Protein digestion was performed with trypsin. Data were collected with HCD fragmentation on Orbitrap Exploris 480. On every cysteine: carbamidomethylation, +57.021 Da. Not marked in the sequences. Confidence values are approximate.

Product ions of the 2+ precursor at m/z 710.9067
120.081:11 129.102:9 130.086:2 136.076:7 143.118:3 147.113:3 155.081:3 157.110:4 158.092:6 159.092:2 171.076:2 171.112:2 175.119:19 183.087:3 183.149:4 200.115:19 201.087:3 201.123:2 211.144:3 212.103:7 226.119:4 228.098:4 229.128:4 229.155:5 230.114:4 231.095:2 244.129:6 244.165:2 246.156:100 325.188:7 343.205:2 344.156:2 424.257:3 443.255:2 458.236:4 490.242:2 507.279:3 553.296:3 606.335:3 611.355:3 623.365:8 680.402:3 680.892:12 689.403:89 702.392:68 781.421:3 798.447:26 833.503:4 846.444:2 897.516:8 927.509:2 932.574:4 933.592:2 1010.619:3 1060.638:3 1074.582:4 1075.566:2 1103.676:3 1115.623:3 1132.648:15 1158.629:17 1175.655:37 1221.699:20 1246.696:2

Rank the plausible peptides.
{"(+43.01)-RPNIVPIVQDAR": "highly likely"}

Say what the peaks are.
{"157.110": "y1-H2O", "158.092": "y1-NH3", "175.119": "y1", "183.149": "PI-CO internal", "200.115": "b1", "211.144": "PI internal", "212.103": "PN internal", "229.128": "y2-NH3", "246.156": "y2", "325.188": "PNI internal", "344.156": "y3-NH3", "424.257": "PNIV internal", "553.296": "PIVQD internal", "606.335": "b5-NH3", "611.355": "y11 2+", "623.365": "b5", "702.392": "p-NH3 2+", "781.421": "y7-NH3", "798.447": "y7", "833.503": "b7", "897.516": "y8", "932.574": "b8", "1010.619": "y9", "1060.638": "b9", "1158.629": "b10-NH3", "1175.655": "b10", "1221.699": "y11", "1246.696": "b11"}

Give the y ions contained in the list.
y1, y2, y7, y8, y9 and y11.

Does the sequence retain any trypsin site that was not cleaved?
No site was missed.